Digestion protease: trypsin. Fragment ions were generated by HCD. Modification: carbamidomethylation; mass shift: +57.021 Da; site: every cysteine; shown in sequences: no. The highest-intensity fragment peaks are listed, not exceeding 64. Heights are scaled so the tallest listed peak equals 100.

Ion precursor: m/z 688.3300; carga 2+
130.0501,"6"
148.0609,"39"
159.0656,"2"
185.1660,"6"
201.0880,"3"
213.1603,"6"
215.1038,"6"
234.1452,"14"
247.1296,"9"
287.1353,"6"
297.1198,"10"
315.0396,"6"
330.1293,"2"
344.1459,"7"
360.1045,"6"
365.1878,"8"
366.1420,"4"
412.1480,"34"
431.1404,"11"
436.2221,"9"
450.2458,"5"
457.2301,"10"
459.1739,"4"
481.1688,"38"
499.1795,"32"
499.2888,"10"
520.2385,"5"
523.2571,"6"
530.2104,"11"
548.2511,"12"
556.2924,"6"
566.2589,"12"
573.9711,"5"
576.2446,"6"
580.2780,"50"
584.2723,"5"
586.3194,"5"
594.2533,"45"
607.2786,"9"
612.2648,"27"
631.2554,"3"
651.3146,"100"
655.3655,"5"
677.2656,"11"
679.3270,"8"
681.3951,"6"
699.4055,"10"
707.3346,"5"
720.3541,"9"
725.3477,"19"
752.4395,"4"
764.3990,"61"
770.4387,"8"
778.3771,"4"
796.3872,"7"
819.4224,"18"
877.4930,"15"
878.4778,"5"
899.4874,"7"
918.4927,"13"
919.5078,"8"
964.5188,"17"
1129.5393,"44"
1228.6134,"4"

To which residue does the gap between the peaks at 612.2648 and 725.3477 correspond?
Observed difference: 113.0829. Matching residue: leucine or isoleucine (L/I). Residue mass: 113.0841.

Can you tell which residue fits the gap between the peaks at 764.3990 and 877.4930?
Gap of 113.0940 observed, consistent with residue mass 113.0841 for leucine or isoleucine (L/I).

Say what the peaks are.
{"234.1452": "y2 +SK", "365.1878": "y3 +M", "436.2221": "y4 +A", "523.2571": "y5 +S", "580.2780": "y6 +G", "651.3146": "y7 +A", "764.3990": "y8 +I", "877.4930": "y9 +L", "964.5188": "y10 +S", "297.1198": "b4", "412.1480": "b5 +D", "499.1795": "b6 +S", "612.2648": "b7 +L", "725.3477": "b8 +I", "796.3872": "b9 +A", "481.1688": "b6-H2O", "594.2533": "b7-H2O", "707.3346": "b8-H2O", "778.3771": "b9-H2O", "584.2723": "a7", "679.3270": "precursor-H2O++", "287.1353": "internal AGSA"}

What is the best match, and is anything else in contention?
[Gln->pyro-Glu]-QGAGDSLIAGSAMSK
Certainty: 99%

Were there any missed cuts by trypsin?
No missed sites.